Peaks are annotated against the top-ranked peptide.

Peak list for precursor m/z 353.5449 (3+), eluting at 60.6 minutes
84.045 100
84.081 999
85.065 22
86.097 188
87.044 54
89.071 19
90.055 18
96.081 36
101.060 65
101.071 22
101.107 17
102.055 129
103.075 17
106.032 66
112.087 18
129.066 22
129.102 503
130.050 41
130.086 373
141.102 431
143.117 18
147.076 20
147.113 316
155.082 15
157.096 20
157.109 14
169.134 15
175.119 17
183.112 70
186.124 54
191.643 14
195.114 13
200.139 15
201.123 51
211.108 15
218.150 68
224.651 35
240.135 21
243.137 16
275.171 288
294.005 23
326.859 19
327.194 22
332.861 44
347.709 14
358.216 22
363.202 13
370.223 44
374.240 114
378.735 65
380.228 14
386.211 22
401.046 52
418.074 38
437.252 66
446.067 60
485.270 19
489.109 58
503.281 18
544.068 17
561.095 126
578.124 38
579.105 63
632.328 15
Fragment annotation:
147.113  y1+
218.150  y2+
275.171  y3+
374.240  y4+
503.281  y5+
632.328  y6+
437.252  y8++
129.102  y1-H2O+
130.086  y1-NH3+
200.139  y2-H2O+
201.123  y2-NH3+
485.270  y5-H2O+
243.137  y5-H2O++
84.045  imm(E-H2O)
84.081  imm(K-NH3)
86.097  imm(L/I)
101.107  imm(K)
102.055  imm(E)
Peptide call: K[Carbamidomethyl]KLEEVGAK
Confidence in the match: tentative, 50%
Alternative assignments: [Carbamidomethyl]-KKLEEVGAK [doubtful, 35%]; other [doubtful, 15%]
Source protein: Large ribosomal subunit protein bL12 (rplL, P55834); Position in protein: 113-121; Protein's organism: Helicobacter pylori; Neutral mass: 1057.613 Da

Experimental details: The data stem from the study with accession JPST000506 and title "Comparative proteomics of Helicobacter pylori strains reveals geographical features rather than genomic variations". The sample: organism: Helicobacter pylori. Protein cleavage by trypsin.